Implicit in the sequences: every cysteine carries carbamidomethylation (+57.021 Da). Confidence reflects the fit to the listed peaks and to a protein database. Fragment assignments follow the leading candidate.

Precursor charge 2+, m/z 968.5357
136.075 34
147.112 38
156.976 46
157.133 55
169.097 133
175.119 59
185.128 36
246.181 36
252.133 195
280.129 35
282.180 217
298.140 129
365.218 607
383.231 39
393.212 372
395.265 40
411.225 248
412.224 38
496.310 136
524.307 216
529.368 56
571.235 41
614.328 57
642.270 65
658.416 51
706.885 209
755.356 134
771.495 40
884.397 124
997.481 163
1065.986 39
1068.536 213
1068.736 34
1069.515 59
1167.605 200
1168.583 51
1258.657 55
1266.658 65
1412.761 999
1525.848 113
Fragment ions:
147.112 y1 +K
246.181 y2 +V
529.368 y5 +LAV
658.416 y6 +E
771.495 y7 +I
1412.761 y14
706.885 y14²⁺
1525.848 y15 +L
298.140 b3 +EPA
411.225 b4 +L
524.307 b5 +L
280.129 b3-H2O
393.212 b4-H2O
383.231 a4
496.310 a5
157.133 AL-CO internal
169.097 PA internal
185.128 AL internal
282.180 PAL internal
395.265 PALL internal
571.235 PGSEAE internal
Matches:
1. EPALLPGSEAEAIELAVVK [90%]
Elemental formula: C87H146N20O29
Monoisotopic mass: 1935.0565 Da
Mass error: +0.2 ppm
Share of listed intensity explained: 59%
Cleavages seen: 8 of 18
Protein match: NMDA receptor synaptonuclear signaling and neuronal migration factor (Nsmf, Q99NF2)
Residues: 107-125
Measured neutral mass: 1935.057 Da

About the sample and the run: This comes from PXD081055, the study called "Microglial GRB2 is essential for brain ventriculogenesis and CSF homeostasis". The biological material was derived from Mus musculus. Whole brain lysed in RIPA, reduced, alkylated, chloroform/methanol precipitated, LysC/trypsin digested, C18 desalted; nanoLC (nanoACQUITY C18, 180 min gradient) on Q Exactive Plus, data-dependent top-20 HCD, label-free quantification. Experimental condition: material: whole brain; genotype: microglia-specific Grb2 knockout (Cx3cr1-Cre Grb2 fl/fl); health: hydrocephalus. Digested with trypsin. These are HCD spectra acquired on Q Exactive Plus.